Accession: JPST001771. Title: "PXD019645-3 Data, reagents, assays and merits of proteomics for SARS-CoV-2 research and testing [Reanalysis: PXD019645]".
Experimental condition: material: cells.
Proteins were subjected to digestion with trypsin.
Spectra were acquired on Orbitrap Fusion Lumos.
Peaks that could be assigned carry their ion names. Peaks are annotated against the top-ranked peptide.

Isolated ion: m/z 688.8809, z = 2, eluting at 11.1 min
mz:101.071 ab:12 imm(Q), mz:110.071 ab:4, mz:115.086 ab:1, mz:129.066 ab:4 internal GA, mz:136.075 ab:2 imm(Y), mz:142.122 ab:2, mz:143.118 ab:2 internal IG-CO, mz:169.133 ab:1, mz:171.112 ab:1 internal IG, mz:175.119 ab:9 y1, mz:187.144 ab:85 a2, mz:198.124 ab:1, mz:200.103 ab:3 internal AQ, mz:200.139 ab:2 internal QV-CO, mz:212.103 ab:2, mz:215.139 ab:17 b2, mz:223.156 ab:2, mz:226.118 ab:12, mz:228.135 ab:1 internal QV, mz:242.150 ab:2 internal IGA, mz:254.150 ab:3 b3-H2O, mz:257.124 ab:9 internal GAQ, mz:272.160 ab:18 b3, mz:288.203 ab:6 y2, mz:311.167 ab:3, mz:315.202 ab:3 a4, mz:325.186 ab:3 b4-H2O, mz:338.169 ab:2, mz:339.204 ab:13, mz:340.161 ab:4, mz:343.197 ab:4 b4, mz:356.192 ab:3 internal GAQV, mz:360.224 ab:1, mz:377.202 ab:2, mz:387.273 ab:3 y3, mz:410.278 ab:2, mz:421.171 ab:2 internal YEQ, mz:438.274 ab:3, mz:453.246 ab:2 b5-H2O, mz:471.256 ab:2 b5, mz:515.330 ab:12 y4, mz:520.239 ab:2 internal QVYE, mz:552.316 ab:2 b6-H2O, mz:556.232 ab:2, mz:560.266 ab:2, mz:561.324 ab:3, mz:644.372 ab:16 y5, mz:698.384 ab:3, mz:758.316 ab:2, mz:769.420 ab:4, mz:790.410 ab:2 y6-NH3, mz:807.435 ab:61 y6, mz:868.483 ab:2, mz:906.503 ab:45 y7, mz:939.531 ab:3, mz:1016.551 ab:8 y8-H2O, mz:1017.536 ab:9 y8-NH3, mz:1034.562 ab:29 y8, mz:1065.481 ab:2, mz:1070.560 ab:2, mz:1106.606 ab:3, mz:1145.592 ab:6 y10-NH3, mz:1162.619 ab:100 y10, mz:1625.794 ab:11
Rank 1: TIGAQVYEQVLR
Probability correct: 0.99
Theoretical neutral mass: 1375.7460 Da; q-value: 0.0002; Residues whose order the peaks leave open: T1-I2